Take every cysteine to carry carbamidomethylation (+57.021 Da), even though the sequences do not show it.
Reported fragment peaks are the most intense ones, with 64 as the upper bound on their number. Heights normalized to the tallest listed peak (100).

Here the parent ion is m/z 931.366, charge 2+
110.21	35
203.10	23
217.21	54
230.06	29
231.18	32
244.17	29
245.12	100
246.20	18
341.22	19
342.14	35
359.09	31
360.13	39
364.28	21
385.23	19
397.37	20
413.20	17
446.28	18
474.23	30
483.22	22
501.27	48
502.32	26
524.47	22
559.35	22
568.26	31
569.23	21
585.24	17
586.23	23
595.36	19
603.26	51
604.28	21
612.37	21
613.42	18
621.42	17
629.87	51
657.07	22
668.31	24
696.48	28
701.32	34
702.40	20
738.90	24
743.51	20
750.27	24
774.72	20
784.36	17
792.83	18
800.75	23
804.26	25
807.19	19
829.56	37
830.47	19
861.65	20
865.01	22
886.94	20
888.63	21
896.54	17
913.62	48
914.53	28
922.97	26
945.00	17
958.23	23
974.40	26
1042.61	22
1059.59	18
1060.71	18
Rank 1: DEDNEAETEKAEHTED
Certainty: confident, 99%
PTMs: none
Bonds covered: 9 of 15
Measured neutral mass: 1860.717 Da
Order not shown by the fragments: D1-E2, A6-E7, T8-E9, A11-E12, T14-D16
Ion assignments:
mz,ion
245.12,b2
217.21,a2
603.26,b5
501.27,y4
360.13,b3
829.56,y7
342.14,b3-H2O
110.21,imm. H
701.32,y6
474.23,b4
586.23,b5-NH3
865.01,b15²⁺ or y15-H2O²⁺
483.22,y4-H2O
364.28,y3
604.28,b5 iso1
702.40,y6 iso1
830.47,y7 iso1
446.28,a4
1059.59,y9
585.24,b5-H2O

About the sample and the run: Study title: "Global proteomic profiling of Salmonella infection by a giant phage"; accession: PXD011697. In terms of species, the sample is from Salmonella phage SPN3US. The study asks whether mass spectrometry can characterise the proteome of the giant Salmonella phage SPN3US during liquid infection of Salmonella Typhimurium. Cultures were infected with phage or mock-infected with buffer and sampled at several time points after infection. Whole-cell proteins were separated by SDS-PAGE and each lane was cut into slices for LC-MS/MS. Protein cleavage by trypsin. The measurements were made on Orbitrap Fusion Lumos. Expect fragment mass errors of up to 0.5 m/z.